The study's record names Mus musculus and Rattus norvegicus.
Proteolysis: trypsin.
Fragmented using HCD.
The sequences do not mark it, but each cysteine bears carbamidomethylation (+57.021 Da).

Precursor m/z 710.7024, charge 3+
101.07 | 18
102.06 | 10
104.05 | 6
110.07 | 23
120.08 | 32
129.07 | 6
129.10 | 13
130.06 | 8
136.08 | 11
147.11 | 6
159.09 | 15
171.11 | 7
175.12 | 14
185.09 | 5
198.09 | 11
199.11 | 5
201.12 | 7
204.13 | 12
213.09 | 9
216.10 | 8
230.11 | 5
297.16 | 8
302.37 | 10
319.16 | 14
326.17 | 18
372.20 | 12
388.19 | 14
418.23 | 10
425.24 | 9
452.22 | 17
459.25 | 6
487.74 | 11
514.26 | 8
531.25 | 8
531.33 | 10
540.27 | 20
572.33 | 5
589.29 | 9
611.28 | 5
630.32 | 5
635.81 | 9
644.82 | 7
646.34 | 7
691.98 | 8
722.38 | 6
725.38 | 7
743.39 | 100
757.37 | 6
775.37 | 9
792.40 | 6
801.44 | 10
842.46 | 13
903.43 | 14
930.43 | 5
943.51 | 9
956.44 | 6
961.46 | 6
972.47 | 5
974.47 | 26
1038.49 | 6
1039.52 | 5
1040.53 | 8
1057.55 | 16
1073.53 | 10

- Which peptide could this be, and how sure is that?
  TPFSVGWQAVNTVPDLVDGK
Estimated confidence: 0.99

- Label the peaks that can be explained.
  101.07 [imm(Q)] | 120.08 [imm(F)] | 129.10 [y1-H2O] | 147.11 [y1] | 159.09 [imm(W)] | 171.11 [a2] | 185.09 [int(PD-CO)] | 198.09 [int(NT-H2O)] | 199.11 [b2] | 201.12 [int(TV)] | 204.13 [y2] | 213.09 [int(PD)] | 216.10 [int(NT)] | 319.16 [y3] | 326.17 [int(PDL)] | 372.20 [y7 2+] | 418.23 [y4] | 425.24 [int(VPDL)] | 514.26 [b5-H2O] | 540.27 [int(PDLVD)] | 589.29 [b6] | 646.34 [y6] | 725.38 [y7-H2O] | 743.39 [y7] | 757.37 [b7-H2O] | 775.37 [b7] | 842.46 [y8] | 903.43 [b8] | 943.51 [y9] | 974.47 [b9] | 1039.52 [y10-H2O] | 1040.53 [y10-NH3] | 1057.55 [y10] | 1073.53 [b10]

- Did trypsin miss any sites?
  None were missed.